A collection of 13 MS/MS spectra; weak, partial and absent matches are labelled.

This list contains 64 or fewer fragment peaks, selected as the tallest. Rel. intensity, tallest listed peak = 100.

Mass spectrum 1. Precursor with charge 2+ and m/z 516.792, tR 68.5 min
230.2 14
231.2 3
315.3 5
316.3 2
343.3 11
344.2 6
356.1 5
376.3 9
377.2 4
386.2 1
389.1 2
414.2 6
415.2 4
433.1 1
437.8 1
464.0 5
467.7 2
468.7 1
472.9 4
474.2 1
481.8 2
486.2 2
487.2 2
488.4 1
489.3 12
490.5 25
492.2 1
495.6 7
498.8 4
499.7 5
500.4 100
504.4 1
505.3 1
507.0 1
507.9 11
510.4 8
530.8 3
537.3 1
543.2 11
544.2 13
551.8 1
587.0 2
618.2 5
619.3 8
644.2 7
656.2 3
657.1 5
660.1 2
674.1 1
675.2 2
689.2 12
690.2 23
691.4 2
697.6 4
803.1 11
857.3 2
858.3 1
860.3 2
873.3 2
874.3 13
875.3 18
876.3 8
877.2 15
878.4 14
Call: not identified
Neutral mass: 1031.569 Da

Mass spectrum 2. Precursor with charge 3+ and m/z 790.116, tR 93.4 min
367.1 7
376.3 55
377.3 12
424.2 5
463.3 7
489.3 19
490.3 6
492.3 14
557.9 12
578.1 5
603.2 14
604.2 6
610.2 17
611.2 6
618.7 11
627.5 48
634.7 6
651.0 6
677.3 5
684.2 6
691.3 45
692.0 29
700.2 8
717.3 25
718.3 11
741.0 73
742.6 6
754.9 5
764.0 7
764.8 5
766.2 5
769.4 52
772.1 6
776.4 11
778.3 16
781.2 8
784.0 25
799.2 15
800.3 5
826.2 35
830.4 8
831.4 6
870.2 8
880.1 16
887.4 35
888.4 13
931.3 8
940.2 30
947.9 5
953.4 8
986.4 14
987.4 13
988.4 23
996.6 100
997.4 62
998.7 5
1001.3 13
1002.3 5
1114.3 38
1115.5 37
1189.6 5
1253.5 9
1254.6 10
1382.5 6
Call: [TMT6plex]-AYDGTTYLPGIVGLNNIK[TMT6plex] via the M+1 peak
Confidence: 0.90
Elemental formula: C103[13C]8H177N23[15N]2O31
Neutral mass: 2367.326 Da (M+1 peak)
Stretches of unproven order: A1-Y7, P9-G10
Ion assignments: 376.3 y1, 377.3 y1 M+1, 489.3 y2, 490.3 y2 M+1, 557.9 b8++, 603.2 y3, 604.2 y3 M+1, 627.5 y10++, 634.7 b10++, 691.3 b11++, 700.2 y4-NH3, 717.3 y4, 718.3 y4 M+1, 741.0 b12++, 769.4 b13++, 784.0 precursor-H2O+++, 826.2 b14++, 830.4 y5, 887.4 y6, 888.4 y6 M+1, 940.2 b16++, 986.4 y7, 996.6 b17++, 1001.3 b7, 1002.3 b7 M+1, 1114.3 b8, 1253.5 y10

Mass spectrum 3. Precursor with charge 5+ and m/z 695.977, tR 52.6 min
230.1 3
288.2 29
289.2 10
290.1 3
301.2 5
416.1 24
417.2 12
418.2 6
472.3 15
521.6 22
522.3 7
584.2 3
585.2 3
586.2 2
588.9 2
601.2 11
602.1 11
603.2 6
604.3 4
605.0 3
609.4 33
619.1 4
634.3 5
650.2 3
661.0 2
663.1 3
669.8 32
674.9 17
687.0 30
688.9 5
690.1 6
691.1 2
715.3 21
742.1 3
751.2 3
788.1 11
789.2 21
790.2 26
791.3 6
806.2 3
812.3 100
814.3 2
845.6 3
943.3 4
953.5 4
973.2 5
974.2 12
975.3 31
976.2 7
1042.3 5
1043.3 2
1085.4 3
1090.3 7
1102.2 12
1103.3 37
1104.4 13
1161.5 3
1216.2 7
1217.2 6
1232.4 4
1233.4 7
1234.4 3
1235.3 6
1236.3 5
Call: unidentified
Neutral mass: 3474.849 Da

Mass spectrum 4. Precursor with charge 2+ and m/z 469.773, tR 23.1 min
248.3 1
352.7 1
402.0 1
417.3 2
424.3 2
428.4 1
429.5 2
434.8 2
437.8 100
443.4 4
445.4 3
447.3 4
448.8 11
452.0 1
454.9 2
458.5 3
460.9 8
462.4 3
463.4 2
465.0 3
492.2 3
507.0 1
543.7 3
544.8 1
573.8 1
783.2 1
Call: unknown
Neutral mass: 937.531 Da

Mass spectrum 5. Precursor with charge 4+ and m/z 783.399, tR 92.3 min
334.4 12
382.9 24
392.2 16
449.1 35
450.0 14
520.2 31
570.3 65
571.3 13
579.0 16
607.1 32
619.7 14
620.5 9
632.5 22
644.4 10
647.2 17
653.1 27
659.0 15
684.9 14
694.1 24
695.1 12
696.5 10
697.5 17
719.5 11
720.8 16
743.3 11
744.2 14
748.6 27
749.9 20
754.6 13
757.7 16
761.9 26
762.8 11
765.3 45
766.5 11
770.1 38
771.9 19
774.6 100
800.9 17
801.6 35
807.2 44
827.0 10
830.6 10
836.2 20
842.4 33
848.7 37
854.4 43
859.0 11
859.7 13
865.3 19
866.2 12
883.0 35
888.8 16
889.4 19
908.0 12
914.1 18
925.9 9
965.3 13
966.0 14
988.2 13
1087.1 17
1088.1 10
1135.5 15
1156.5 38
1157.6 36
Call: unidentified
Neutral mass: 3129.567 Da

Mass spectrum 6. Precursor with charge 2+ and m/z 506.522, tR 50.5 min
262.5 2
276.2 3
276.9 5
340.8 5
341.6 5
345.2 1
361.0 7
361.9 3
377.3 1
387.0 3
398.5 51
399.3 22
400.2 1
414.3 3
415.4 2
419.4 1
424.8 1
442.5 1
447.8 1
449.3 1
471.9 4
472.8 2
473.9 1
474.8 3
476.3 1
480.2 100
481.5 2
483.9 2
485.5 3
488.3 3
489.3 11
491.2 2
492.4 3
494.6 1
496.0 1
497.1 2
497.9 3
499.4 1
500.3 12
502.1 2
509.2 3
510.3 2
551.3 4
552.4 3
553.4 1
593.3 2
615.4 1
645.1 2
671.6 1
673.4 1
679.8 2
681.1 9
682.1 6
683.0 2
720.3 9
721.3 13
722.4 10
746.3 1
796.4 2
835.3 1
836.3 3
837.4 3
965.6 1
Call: not identified
Neutral mass: 1011.029 Da

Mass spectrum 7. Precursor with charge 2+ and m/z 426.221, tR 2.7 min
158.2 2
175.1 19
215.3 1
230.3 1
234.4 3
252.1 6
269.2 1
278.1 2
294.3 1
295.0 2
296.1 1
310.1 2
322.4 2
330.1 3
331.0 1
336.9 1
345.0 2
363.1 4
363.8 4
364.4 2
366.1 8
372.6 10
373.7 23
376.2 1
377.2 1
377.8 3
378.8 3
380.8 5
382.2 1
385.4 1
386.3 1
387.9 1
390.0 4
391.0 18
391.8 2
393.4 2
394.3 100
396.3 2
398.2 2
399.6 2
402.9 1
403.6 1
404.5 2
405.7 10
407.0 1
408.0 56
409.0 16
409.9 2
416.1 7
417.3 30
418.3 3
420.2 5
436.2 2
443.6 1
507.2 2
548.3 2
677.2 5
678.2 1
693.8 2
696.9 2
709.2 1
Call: no peptide assigned
Neutral mass: 850.427 Da

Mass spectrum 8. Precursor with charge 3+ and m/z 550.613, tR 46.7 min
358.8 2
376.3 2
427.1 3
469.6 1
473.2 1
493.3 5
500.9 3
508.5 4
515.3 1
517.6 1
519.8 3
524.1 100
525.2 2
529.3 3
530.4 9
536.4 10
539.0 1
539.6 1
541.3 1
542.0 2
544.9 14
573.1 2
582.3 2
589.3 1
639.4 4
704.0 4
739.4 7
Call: unknown
Neutral mass: 1648.817 Da

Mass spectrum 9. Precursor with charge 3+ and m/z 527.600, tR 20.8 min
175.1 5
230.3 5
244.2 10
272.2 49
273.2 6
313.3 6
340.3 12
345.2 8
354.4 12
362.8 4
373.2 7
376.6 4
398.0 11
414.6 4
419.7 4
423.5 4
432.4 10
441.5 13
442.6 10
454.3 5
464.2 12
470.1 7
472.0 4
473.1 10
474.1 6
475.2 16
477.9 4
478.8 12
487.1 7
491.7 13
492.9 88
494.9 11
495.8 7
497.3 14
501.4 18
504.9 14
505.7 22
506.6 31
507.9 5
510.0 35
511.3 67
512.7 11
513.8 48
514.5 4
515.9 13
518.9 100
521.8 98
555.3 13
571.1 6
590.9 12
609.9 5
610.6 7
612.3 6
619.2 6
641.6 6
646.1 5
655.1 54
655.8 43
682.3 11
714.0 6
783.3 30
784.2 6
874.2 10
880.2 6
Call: [TMT6plex]-DQPHSSEVAEPR
Confidence: 0.95
Elemental formula: C63[13C]4H106N19[15N]O24
Neutral mass: 1579.778 Da
Stretches of unproven order: V8-A9
Ion assignments: 175.1 y1, 272.2 y2, 345.2 b1, 354.4 b4++, 398.0 b5++, 432.4 b6-H2O++, 441.5 b6++, 473.1 b2, 505.7 b7++, 506.6 y9++, 521.8 precursor-H2O+++, 590.9 b9++, 655.1 b10++

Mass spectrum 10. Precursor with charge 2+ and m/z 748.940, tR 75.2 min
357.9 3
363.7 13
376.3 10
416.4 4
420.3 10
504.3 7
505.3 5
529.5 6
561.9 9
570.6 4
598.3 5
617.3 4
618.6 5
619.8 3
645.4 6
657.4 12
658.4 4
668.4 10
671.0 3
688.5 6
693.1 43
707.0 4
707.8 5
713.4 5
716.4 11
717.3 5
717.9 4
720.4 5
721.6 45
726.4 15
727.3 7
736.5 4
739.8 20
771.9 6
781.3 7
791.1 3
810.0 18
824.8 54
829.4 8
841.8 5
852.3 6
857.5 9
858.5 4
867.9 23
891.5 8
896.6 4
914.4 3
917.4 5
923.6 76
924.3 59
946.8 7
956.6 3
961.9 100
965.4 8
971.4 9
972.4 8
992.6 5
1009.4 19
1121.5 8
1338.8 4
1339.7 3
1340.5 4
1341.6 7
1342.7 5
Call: none found
Neutral mass: 1495.865 Da

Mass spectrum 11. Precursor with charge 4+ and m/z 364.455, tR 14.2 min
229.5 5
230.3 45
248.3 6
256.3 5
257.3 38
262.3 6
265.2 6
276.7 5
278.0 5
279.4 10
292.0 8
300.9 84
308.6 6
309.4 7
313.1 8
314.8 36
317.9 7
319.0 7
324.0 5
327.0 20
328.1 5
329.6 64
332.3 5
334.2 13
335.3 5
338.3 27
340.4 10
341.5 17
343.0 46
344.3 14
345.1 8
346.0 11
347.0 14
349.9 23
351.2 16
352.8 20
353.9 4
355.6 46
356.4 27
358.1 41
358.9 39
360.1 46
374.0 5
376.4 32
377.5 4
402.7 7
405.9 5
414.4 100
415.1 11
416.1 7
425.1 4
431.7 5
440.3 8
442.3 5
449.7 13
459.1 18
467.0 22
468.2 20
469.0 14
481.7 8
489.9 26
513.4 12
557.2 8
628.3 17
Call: unassigned
Neutral mass: 1453.791 Da

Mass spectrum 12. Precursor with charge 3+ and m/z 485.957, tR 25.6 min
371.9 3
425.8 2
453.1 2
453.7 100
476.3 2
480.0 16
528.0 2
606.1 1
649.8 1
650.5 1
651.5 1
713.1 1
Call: [TMT6plex]-QIIEHTEK[TMT6plex]
Confidence: 0.65
Neutral mass: 1454.849 Da
Ion assignments: 425.8 b5++, 480.0 precursor-H2O+++

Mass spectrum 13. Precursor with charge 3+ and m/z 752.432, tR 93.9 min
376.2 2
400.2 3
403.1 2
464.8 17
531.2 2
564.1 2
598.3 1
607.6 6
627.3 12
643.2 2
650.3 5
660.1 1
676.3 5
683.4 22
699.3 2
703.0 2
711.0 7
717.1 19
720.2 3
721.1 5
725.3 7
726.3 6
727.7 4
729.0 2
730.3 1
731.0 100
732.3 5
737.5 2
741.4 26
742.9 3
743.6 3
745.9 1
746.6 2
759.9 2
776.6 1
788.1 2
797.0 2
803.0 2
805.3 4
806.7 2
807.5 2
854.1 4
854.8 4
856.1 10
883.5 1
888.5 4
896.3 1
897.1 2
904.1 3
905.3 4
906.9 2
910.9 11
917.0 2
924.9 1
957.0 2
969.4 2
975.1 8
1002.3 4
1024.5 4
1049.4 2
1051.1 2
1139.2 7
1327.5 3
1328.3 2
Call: unknown
Neutral mass: 2254.274 Da

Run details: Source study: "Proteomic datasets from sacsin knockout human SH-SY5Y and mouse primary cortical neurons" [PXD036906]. The specimen is from Mus musculus. The proteins were cleaved with trypsin. These are CID spectra. Expect fragment mass errors of up to 0.5 m/z.